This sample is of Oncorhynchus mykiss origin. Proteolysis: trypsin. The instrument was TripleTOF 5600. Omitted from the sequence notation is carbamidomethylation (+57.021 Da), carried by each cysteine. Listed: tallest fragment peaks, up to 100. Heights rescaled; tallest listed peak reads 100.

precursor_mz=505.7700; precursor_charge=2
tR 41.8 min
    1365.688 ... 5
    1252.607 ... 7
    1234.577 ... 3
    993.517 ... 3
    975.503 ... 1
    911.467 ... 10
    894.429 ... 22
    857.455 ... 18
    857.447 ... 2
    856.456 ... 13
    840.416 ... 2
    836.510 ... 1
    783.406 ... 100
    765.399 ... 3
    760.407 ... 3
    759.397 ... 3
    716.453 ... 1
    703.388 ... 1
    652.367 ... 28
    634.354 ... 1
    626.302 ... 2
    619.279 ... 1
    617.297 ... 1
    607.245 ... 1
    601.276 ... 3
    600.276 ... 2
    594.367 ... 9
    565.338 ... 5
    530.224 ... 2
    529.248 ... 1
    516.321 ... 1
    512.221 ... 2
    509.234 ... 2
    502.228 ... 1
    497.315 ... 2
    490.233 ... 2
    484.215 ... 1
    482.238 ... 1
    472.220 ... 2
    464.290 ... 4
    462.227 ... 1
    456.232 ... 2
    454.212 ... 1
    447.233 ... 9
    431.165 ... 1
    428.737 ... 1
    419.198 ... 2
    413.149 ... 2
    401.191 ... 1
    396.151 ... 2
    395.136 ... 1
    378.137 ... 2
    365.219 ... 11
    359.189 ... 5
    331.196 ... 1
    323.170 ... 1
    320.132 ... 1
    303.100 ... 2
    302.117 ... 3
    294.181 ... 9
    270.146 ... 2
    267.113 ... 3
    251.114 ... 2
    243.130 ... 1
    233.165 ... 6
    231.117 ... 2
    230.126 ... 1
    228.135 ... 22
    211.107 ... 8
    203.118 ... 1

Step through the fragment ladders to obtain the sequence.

The 2+ precursor ion, m/z 505.7700, has neutral mass 1009.525 Da.

Take water plus a proton (19.018) as the start and read the y series from the C-terminus:
y2 294.181: +275.163 = a gap that could be F + K
y3 365.219: +71.038 = A
y4 464.290: +99.071 = V
y5 565.338: +101.048 = T
y6 652.367: +87.029 = S
y7 783.406: +131.039 = M
y8 911.467: +128.061 = Q
Last y -> MH+ (whole peptide): 99.07 = V

What the steps support is VQMSTVA[275.163]; they leave the rest open.

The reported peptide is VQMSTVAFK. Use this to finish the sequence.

FK accounts for the 275.163 gap (calc. 275.163).
The peptide's calculated mass is 1009.527 Da.

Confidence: 0.99
Interpreted peaks:
- b2-NH3, 211.107
- b2, 228.135
- y2, 294.181
- y3, 365.219
- int(MSTV), 419.198
- y8-H2O 2+, 447.233
- y8 2+, 456.232
- y4, 464.290
- b5-H2O, 529.248
- b5-NH3, 530.224
- y5, 565.338
- y6-H2O, 634.354
- y6, 652.367
- y7-H2O, 765.399
- y7, 783.406
- y8-NH3, 894.429
- y8, 911.467